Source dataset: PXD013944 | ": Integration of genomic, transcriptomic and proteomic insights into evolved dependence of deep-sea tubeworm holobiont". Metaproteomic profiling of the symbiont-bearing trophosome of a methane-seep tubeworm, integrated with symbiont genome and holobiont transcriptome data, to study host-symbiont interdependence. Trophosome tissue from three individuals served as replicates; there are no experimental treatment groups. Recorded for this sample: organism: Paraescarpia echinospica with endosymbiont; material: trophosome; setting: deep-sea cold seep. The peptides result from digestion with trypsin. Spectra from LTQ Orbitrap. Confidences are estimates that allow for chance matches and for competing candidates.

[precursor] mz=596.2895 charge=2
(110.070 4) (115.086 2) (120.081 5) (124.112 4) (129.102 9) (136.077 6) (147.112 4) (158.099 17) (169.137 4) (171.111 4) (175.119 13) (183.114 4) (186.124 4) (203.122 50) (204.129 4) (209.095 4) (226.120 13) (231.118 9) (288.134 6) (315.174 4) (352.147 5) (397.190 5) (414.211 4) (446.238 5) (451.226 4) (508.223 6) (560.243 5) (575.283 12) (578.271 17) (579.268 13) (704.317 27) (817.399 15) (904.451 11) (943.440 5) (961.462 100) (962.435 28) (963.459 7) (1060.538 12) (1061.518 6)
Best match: MVGSIEEAAER (confidence 0.99)
Modified residues: none; Elemental formula: C48H82N14O19S; Error: +3.6 ppm; Bonds covered: 8 of 10; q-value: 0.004; Cleavage: one end was not made by the enzyme
Marked peaks:
(110.070 4)(none) (115.086 2)(none) (120.081 5)(none) (124.112 4)(none) (129.102 9)(none) (136.077 6)(none) (147.112 4)(none) (158.099 17)(none) (169.137 4)(none) (171.111 4)(none) (175.119 13)(y1+) (183.114 4)(none) (186.124 4)(none) (203.122 50)(a2+) (204.129 4)(none) (209.095 4)(none) (226.120 13)(none) (231.118 9)(b2+) (288.134 6)(b3+) (315.174 4)(none) (352.147 5)(none) (397.190 5)(none) (414.211 4)(none) (446.238 5)(y4+) (451.226 4)(none) (508.223 6)(none) (560.243 5)(none) (575.283 12)(y5+) (578.271 17)(none) (579.268 13)(none) (704.317 27)(y6+) (817.399 15)(y7+) (904.451 11)(y8+) (943.440 5)(y9-H2O+) (961.462 100)(y9+) (962.435 28)(none) (963.459 7)(none) (1060.538 12)(y10+) (1061.518 6)(none)